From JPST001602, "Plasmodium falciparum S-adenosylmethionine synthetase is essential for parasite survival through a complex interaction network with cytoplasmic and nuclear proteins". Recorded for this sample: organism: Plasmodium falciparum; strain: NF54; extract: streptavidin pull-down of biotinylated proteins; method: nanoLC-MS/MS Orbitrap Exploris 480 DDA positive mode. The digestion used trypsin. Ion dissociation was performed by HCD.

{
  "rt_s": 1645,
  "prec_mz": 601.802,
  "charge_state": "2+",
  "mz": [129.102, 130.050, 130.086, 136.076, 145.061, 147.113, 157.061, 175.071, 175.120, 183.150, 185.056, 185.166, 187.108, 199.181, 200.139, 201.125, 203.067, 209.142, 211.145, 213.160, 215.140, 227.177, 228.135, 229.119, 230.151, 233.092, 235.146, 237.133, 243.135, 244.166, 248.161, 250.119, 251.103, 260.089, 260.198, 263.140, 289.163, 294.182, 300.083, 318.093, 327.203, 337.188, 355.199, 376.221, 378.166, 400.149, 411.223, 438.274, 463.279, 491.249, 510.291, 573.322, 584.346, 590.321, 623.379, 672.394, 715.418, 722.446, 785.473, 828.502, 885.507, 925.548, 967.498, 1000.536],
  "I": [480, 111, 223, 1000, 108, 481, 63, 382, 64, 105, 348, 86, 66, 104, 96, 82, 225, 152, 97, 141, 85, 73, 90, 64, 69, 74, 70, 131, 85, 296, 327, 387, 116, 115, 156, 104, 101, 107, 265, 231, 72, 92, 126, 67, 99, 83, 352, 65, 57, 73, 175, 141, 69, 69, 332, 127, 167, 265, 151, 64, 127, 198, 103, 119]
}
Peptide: DSDYVLVYTK [0.99]
Modified residues: none
Calculated mass: 1201.5867 Da
Intensity explained: 57%
Fragment matches:
y1 +K: 147.113
y2 +T: 248.161
y3 +Y: 411.223
y4 +V: 510.291
y5 +L: 623.379
y6 +V: 722.446
y7 +Y: 885.507
y8 +D: 1000.536
b2 +DS: 203.067
b3 +D: 318.093
y1-H2O: 129.102
y1-NH3: 130.086
y2-H2O: 230.151
b2-H2O: 185.056
b3-H2O: 300.083
a2: 175.071
int VL-CO: 185.166
int VL: 213.160
int YV-CO: 235.146
int YV: 263.140
int YVL: 376.221
int DYV: 378.166
int DYVL: 491.249
imm. Y: 136.076
Probable co-eluting peptide: SGDSALVSLEPK (2+), giving b2 145.061, y2 244.166, b3 260.089, y5 573.322, y6 672.394, y7 785.473